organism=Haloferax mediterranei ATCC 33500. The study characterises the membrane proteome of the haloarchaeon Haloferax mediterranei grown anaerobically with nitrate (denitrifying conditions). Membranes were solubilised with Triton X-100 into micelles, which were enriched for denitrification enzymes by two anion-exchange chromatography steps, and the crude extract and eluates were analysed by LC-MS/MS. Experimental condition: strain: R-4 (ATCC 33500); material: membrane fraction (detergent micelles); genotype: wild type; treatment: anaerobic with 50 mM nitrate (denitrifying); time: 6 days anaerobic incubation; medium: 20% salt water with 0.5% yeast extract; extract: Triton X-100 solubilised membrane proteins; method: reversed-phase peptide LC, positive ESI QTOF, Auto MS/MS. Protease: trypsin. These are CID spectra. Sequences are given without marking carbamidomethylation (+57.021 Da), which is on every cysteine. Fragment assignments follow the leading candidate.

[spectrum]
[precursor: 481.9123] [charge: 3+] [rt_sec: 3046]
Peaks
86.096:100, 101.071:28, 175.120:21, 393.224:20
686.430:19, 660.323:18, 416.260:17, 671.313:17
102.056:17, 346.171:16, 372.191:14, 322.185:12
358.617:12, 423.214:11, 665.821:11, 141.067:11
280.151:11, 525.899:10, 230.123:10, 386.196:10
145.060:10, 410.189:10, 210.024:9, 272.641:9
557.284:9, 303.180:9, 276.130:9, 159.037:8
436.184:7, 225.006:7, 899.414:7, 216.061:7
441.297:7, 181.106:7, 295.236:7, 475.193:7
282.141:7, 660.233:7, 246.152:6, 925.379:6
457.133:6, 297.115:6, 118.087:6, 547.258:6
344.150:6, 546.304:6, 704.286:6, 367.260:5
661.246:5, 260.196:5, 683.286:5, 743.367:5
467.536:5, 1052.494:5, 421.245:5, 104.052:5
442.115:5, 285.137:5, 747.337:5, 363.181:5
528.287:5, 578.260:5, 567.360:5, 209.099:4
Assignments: 175.120: y1 | 303.180: y2 | 416.260: y3 | 660.323: y5 | 322.185: b3 | 393.224: b4 | 671.313: b6 | 899.414: b8 | 528.287: y4-NH3 | 181.106: a2 | 86.096: imm(L/I) | 101.071: imm(Q) | 102.056: imm(E)
Proposed sequence: HALAYDIDEIQR
How sure: 0.99
Elemental formula: C63H98N18O21 | Matched intensity: 42% | Cleavages seen: 8 of 11 | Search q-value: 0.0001 | Protein: Serine protein kinase (prkA, I3R8E9) | Position in protein: 535-546 | Order not fixed by the main ion series: H1-L3, Y5-D6